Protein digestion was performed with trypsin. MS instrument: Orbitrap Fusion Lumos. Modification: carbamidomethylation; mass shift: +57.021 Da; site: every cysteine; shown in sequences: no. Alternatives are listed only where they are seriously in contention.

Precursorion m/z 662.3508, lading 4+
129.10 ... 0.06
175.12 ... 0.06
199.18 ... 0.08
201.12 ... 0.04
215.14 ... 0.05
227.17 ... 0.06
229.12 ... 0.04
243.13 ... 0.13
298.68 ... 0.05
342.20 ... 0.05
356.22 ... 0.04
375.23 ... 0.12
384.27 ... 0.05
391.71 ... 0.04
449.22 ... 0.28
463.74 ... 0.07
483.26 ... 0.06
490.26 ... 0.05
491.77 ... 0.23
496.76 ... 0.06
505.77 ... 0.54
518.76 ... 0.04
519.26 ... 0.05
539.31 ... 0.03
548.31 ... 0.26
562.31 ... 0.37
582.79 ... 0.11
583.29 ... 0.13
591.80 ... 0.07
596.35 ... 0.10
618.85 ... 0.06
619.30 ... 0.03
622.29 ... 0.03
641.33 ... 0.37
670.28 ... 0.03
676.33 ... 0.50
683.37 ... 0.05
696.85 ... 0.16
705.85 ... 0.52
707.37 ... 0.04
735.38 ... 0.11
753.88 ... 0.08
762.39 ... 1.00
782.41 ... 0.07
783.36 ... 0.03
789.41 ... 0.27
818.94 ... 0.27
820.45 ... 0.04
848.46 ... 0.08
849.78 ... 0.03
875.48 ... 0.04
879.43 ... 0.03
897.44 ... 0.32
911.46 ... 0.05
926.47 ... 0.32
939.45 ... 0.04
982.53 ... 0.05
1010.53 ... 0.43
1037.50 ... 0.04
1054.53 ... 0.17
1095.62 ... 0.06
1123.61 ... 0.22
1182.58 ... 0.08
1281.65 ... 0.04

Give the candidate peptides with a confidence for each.
#1 VKRPN[Deamidated]GEDLIIEVQQHIGEDTVR [high, 98%]

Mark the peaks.
y1 175.12; internal LI-CO 199.18; internal TV 201.12; internal IE-CO 215.14; internal LI 227.17; internal DL 229.12; internal IE 243.13; b5 2+ 298.68; internal DLI 342.20; internal IIE 356.22; y3 375.23; b3 384.27; b7 2+ 391.71; b8 2+ 449.22; y8 2+ 463.74; y4 490.26; b9-H2O 2+ 496.76; b9 2+ 505.77; y9-H2O 2+ 518.76; y9-NH3 2+ 519.26; b10 2+ 562.31; y10-H2O 2+ 582.79; y10-NH3 2+ 583.29; y10 2+ 591.80; b5 596.35; b11 2+ 618.85; y5 619.30; y11 2+ 641.33; y6 676.33; b12 2+ 683.37; y12-H2O 2+ 696.85; y12 2+ 705.85; y13-NH3 2+ 753.88; y13 2+ 762.39; b7 782.41; y7 789.41; y14 2+ 818.94; y22 3+ 849.78; y15 2+ 875.48; b8-H2O 879.43; b8 897.44; y8 926.47; a9 982.53; b9 1010.53; y9-NH3 1037.50; y9 1054.53; a10 1095.62; b10 1123.61; y10 1182.58; y11 1281.65